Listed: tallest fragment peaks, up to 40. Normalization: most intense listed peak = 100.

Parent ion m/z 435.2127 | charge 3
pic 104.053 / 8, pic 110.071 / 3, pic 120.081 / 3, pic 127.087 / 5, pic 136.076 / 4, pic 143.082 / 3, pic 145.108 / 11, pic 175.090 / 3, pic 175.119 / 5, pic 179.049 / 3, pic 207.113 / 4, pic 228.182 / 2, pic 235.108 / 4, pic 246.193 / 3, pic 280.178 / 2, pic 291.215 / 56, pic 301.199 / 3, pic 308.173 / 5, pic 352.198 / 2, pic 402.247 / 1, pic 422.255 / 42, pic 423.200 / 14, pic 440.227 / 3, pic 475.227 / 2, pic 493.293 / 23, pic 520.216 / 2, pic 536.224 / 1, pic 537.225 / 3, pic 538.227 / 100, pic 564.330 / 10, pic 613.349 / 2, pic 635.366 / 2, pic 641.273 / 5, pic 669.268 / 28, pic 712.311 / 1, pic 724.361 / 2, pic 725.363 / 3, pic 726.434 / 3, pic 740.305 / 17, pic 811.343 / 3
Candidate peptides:
1) [+144.1021]-YDDMAAAMK[+144.1021] (firm, 99%)
Modifications: an iTRAQ 4-plex tag on the N-terminus and an iTRAQ 4-plex tag on K9; Molecular formula: C50[13C]6H90N12[15N]2O17S2; Error: -2.2 ppm; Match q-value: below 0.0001; Precursor neutral mass: 1302.616 Da; Residues the ladder does not order: none
Fragment matches: 291.22 (y1), 422.26 (y2), 493.29 (y3), 564.33 (y4), 635.37 (y5), 308.17 (b1), 423.20 (b2), 538.23 (b3), 669.27 (b4), 740.31 (b5), 811.34 (b6), 520.22 (b3-H2O), 280.18 (a1), 641.27 (a4), 712.31 (a5), 143.08 (internal AA), 104.05 (M immonium), 136.08 (Y immonium), 145.11 (intact tag)

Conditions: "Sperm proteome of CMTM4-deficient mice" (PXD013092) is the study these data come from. Organism(s): Mus musculus. The sample: material: sperm; itraq mix: Cmtm4 knockout and wild type. enzyme=trypsin. Measured on Q Exactive.